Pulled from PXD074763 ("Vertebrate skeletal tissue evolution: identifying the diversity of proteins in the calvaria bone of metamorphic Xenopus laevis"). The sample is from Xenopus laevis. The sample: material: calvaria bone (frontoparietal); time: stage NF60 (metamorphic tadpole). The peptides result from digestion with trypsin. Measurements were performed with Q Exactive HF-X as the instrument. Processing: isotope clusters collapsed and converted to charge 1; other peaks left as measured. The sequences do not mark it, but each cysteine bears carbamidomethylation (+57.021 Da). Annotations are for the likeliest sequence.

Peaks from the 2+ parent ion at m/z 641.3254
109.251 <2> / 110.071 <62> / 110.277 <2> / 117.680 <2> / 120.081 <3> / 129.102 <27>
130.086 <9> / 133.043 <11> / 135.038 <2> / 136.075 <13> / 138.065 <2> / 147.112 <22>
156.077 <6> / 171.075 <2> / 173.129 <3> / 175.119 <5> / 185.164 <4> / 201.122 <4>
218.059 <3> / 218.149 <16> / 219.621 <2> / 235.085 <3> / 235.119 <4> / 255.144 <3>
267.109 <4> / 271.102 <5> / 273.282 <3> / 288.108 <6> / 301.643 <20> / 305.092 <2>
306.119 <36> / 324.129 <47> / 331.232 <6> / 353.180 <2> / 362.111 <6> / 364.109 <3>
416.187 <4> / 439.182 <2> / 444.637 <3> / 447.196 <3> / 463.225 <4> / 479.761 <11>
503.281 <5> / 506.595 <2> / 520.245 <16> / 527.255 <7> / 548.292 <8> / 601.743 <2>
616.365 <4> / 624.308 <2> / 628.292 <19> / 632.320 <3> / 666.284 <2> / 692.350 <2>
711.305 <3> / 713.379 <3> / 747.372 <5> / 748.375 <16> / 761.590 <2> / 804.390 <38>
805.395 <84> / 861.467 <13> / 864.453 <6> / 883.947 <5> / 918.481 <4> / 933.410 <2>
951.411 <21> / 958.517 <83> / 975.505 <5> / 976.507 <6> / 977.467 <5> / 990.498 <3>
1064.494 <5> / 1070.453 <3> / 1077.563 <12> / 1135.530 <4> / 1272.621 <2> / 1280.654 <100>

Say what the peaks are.
H immonium at 110.071, y1-H2O at 129.102, y1-NH3 at 130.086, y1 at 147.112, y2-NH3 at 201.122, y2 at 218.149, int. HP at 235.119, int. EH at 267.109, b3-H2O at 306.119, b3 at 324.129, y3 at 331.232, y10(2+) at 479.761, y5 at 503.281, y11(2+) at 548.292, y6 at 616.365, parent-H2O(2+) at 632.320, b7 at 666.284, y9 at 861.467, b10-H2O at 933.410, b10 at 951.411, y10 at 958.517, b11 at 1064.494, y11-H2O at 1077.563, b12 at 1135.530

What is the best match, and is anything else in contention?
GEHPGSTIGDIAK
Confidence: 99%

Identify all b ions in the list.
b3, b7, b10, b11 and b12.

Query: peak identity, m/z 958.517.
Ion y10 is the peak at m/z 958.517: the last 10 residues (PGSTIGDIAK), charge 1+.